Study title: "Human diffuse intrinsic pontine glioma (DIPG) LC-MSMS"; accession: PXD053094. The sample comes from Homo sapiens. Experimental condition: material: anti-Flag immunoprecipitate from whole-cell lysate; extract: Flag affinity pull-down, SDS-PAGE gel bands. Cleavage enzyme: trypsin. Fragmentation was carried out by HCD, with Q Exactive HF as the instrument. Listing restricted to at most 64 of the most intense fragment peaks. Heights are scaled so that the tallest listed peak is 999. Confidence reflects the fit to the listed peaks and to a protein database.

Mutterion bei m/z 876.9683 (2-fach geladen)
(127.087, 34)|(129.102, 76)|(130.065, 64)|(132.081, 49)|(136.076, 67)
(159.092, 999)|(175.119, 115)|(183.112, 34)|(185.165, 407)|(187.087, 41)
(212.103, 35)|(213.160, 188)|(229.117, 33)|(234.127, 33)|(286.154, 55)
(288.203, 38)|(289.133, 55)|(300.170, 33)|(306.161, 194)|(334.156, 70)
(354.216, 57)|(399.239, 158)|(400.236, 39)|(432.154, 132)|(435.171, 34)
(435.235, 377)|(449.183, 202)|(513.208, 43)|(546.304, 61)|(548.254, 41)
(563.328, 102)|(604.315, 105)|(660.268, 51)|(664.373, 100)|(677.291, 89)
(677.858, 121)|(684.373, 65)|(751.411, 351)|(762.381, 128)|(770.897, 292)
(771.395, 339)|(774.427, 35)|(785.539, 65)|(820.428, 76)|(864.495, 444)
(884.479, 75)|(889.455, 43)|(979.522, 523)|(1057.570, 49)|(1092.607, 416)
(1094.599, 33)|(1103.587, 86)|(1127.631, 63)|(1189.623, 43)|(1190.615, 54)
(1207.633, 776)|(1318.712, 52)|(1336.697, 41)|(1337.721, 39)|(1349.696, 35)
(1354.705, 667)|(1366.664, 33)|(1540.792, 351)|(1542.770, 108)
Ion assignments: 159.092 immonium W, 1207.633 y(10), 1354.705 y(11), 979.522 y(8), 864.495 y(7), 1092.607 y(9), 185.165 a(2), 435.235 y(3), 1540.792 y(12), 751.411 y(6), 771.395 y(12)(2+) 13C, 770.897 y(12)(2+), 449.183 internal-WFD, 306.161 internal-WF-CO, 213.160 b(2), 399.239 b(3), 762.381 y(12)-NH3(2+), 677.858 y(11)(2+), 175.119 y(1), 604.315 y(10)(2+), 563.328 y(4), 664.373 y(5), 820.428 y(13)(2+), 334.156 internal-WF, 136.076 immonium Y, 546.304 b(4), 286.154 internal-VW, 1190.615 b(10), 1318.712 b(11), 1189.623 y(10)-H2O, 889.455 b(7), 1336.697 y(11)-H2O, 548.254 internal-VWFD, 774.427 b(6), 229.117 internal-DL
Top candidate: LVWFDLDLSTKPYR, probability 99%
PTMs: none; Formula: C84H125N19O22; Precursor mass error: -1.5 ppm; Intensity explained: 84%; Cleavages seen: 12 of 13; Protein: Ribosome biogenesis protein BOP1 (BOP1, Q14137); Protein's organism: Homo sapiens; Measured neutral mass: 1751.922 Da